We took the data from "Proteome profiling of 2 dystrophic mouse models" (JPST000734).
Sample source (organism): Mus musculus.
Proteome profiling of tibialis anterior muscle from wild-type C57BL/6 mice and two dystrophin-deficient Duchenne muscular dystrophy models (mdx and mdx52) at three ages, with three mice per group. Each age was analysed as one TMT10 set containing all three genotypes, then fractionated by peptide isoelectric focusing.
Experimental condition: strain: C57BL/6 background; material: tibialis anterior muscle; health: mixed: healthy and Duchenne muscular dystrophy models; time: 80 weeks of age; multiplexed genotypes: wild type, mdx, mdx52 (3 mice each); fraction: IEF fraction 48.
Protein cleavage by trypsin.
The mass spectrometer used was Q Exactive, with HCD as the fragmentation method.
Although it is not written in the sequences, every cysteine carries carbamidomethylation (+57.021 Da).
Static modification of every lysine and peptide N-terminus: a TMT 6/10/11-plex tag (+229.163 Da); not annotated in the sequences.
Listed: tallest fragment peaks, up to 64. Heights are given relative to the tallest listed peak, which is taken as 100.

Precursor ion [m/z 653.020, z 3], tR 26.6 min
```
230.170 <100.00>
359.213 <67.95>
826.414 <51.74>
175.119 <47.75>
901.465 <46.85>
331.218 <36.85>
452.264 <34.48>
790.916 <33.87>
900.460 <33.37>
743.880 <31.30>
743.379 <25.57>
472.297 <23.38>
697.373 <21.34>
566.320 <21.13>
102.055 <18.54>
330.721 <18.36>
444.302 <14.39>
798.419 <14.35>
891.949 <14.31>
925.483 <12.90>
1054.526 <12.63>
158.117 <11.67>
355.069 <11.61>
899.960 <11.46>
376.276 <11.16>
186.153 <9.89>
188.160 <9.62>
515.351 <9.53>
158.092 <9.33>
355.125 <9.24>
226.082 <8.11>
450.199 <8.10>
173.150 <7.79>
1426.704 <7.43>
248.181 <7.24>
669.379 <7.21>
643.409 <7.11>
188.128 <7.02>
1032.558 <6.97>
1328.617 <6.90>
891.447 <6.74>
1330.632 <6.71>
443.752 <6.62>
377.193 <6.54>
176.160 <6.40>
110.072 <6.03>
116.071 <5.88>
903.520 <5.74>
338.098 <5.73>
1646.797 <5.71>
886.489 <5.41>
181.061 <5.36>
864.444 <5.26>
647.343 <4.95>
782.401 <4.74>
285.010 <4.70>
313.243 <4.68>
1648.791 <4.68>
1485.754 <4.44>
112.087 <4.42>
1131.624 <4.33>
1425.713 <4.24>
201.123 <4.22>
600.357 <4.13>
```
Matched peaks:
175.12  y1
330.72  y3²⁺
903.52  y5
452.26  y5²⁺
1032.56  y6
1131.62  y7
566.32  y7²⁺
1485.75  y10
743.38  y10²⁺
359.21  b1
472.30  b2
697.37  b4
826.41  b5
925.48  b6
1054.53  b7
158.09  y1-NH3
515.35  y2-NH3
643.41  y3-NH3
886.49  y5-NH3
443.75  y5-NH3²⁺
790.92  y11-H2O²⁺
331.22  a1
444.30  a2
669.38  a4
798.42  a5
647.34  precursor-NH3³⁺
226.08  int E[Dehydrated]N
355.13  int E[Dehydrated]NE
102.06  imm(E)
112.09  imm(R-NH3)
230.17  cleaved tag
743.88  y10²⁺+i
Proposed peptide: ELE[Dehydrated]NEVENEQKR
Match confidence: 0.80
Competing matches: ELENE[Dehydrated]VENEQKR (confidence 0.05)
Neutral mass: 1956.038 Da